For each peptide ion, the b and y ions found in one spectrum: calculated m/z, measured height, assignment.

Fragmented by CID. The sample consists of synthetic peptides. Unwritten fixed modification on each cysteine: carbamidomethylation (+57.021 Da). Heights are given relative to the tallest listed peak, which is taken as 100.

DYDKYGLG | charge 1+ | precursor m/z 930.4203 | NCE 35
[
279.098 (1%) (b2)
394.124 (4%) (b3)
522.219 (15%) (b4)
537.303 (11%) (y5)
652.330 (9%) (y6)
685.283 (49%) (b5)
742.304 (18%) (b6)
815.393 (20%) (y7)
855.388 (100%) (b7)
]

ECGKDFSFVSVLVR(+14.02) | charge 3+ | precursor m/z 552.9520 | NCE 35
[
189.135 (6%) (y1)
201.147 (5%) (y3 2+)
288.203 (14%) (y2)
290.081 (2%) (b2)
294.197 (10%) (y5 2+)
295.616 (2%) (b5 2+)
343.732 (13%) (y6 2+)
347.102 (1%) (b3)
369.150 (2%) (b6 2+)
401.287 (50%) (y3)
412.666 (3%) (b7 2+)
417.266 (9%) (y7 2+)
460.782 (5%) (y8 2+)
475.197 (5%) (b4)
486.200 (16%) (b8 2+)
500.355 (24%) (y4)
534.316 (41%) (y9 2+)
535.734 (63%) (b9 2+)
579.250 (6%) (b10 2+)
587.388 (100%) (y5)
590.224 (3%) (b5)
591.830 (3%) (y10 2+)
628.784 (10%) (b11 2+)
655.877 (3%) (y11 2+)
684.388 (24%) (y12 2+)
685.326 (19%) (b12 2+)
686.456 (37%) (y6)
734.861 (5%) (b13 2+)
737.292 (6%) (b6)
764.403 (3%) (y13 2+)
824.324 (2%) (b7)
833.524 (2%) (y7)
971.393 (6%) (b8)
1070.461 (2%) (b9)
]

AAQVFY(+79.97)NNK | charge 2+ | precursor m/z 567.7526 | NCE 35
[
261.156 (3%) (y2)
271.140 (34%) (b3)
370.208 (36%) (b4)
375.199 (9%) (y3)
383.152 (8%) (y5 2+)
432.686 (1%) (y6 2+)
496.716 (45%) (y7 2+)
517.277 (26%) (b5)
532.234 (10%) (y8 2+)
618.228 (35%) (y4)
760.307 (15%) (b6)
765.297 (100%) (y5)
864.365 (62%) (y6)
874.349 (6%) (b7)
988.392 (5%) (b8)
992.424 (1%) (y7)
]

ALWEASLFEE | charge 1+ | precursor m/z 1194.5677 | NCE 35
[
500.250 (6%) (b4)
537.255 (1%) (y4)
571.287 (9%) (b5)
624.288 (7%) (y5)
658.320 (10%) (b6)
695.325 (7%) (y6)
771.404 (43%) (b7)
824.367 (5%) (y7)
918.472 (100%) (b8)
1010.447 (16%) (y8)
1047.515 (98%) (b9)
1123.531 (1%) (y9)
]

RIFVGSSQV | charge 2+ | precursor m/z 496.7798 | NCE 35
[
246.145 (14%) (y2)
258.668 (3%) (b4 2+)
270.192 (11%) (b2)
287.179 (3%) (b5 2+)
330.695 (17%) (b6 2+)
333.177 (33%) (y3)
374.211 (31%) (b7 2+)
417.261 (61%) (b3)
420.209 (72%) (y4)
438.240 (83%) (b8 2+)
477.230 (100%) (y5)
516.329 (86%) (b4)
573.351 (28%) (b5)
576.299 (33%) (y6)
660.383 (78%) (b6)
723.367 (8%) (y7)
747.415 (67%) (b7)
875.473 (67%) (b8)
]

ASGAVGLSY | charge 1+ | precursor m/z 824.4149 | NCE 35
[
269.113 (5%) (y2)
287.135 (4%) (b4)
382.197 (3%) (y3)
386.203 (17%) (b5)
439.219 (12%) (y4)
443.225 (7%) (b6)
538.287 (100%) (y5)
556.309 (79%) (b7)
609.324 (4%) (y6)
643.341 (90%) (b8)
666.346 (8%) (y7)
753.378 (2%) (y8)
]

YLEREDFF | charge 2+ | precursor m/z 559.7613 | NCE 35
[
166.086 (18%) (y1)
277.155 (20%) (b2)
281.653 (2%) (b4 2+)
313.155 (26%) (y2)
403.688 (3%) (b6 2+)
406.197 (6%) (b3)
421.688 (2%) (y6 2+)
428.182 (13%) (y3)
477.222 (65%) (b7 2+)
691.341 (8%) (b5)
713.325 (12%) (y5)
806.368 (32%) (b6)
842.368 (61%) (y6)
953.436 (100%) (b7)
955.452 (6%) (y7)
]

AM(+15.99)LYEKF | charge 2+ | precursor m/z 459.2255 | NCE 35
[
166.086 (25%) (y1)
219.080 (38%) (b2)
294.181 (14%) (y2)
332.164 (22%) (b3)
376.686 (9%) (b6 2+)
423.224 (21%) (y3)
495.227 (9%) (b4)
586.287 (41%) (y4)
624.270 (20%) (b5)
699.371 (100%) (y5)
752.365 (29%) (b6)
846.407 (2%) (y6)
]

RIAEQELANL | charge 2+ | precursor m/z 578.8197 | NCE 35
[
246.145 (18%) (y2)
270.192 (2%) (b2)
299.669 (3%) (b5 2+)
317.182 (8%) (y3)
341.230 (3%) (b3)
364.190 (1%) (b6 2+)
420.732 (16%) (b7 2+)
430.266 (6%) (y4)
456.251 (31%) (b8 2+)
470.272 (6%) (b4)
513.272 (100%) (b9 2+)
559.309 (6%) (y5)
598.331 (5%) (b5)
687.367 (3%) (y6)
727.373 (14%) (b6)
816.410 (2%) (y7)
840.457 (26%) (b7)
887.447 (1%) (y8)
911.495 (44%) (b8)
1025.537 (3%) (b9)
]

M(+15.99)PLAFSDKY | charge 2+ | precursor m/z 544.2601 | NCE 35
[
182.081 (17%) (y1)
245.095 (10%) (b2)
310.176 (6%) (y2)
330.155 (2%) (y5 2+)
358.180 (10%) (b3)
365.674 (6%) (y6 2+)
422.216 (4%) (y7 2+)
425.203 (4%) (y3)
429.217 (28%) (b4)
453.723 (27%) (b8 2+)
470.742 (6%) (y8 2+)
512.235 (100%) (y4)
576.285 (10%) (b5)
659.304 (25%) (y5)
663.317 (4%) (b6)
730.341 (23%) (y6)
778.344 (13%) (b7)
843.425 (16%) (y7)
906.439 (11%) (b8)
940.477 (12%) (y8)
]